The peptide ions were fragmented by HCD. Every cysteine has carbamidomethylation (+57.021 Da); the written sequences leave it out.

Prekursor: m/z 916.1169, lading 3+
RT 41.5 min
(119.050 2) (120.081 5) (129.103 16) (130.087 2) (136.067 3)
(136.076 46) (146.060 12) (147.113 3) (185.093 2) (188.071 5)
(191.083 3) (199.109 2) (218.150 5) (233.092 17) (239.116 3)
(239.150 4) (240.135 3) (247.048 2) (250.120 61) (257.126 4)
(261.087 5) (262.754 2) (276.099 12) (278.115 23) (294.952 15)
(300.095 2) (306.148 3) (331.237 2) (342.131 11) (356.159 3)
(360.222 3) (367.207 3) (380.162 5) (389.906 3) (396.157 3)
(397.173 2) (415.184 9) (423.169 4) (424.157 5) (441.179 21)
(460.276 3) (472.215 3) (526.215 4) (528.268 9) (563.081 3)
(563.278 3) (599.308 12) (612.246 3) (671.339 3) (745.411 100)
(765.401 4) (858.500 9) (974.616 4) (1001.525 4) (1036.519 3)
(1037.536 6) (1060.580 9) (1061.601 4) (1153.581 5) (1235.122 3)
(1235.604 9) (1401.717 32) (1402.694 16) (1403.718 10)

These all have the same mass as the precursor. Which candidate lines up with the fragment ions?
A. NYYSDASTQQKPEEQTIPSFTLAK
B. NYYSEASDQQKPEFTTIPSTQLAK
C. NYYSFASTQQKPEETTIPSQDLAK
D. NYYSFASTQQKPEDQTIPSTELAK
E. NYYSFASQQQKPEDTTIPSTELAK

Candidate E, NYYSFASQQQKPEDTTIPSTELAK. The counts of b and y ions that match are 7 for A, 7 for B, 8 for C, 11 for D and 14 for E.

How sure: 99%
Peak labels:
y7: 745.411
a2: 250.120
Imm-Y: 136.076
y13: 1401.717
b2: 278.115
b3: 441.179
y1-H2O: 129.103
int(PSTELA): 599.308
int(PED): 342.131
int(PSTE): 415.184
y8: 858.500
int(PSTEL): 528.268
y10: 1060.580
b2-NH3: 261.087
y2: 218.150
b3-NH3: 424.157
y21++: 1153.581
Imm-F: 120.081
int(QQ): 257.126
b3-H2O: 423.169
y14++: 765.401
int(SQQQ): 472.215
y22++: 1235.122
y19++: 1036.519
int(SFA): 306.148
y4: 460.276
y1: 147.113
int(PS): 185.093
y3: 331.237
y1-NH3: 130.087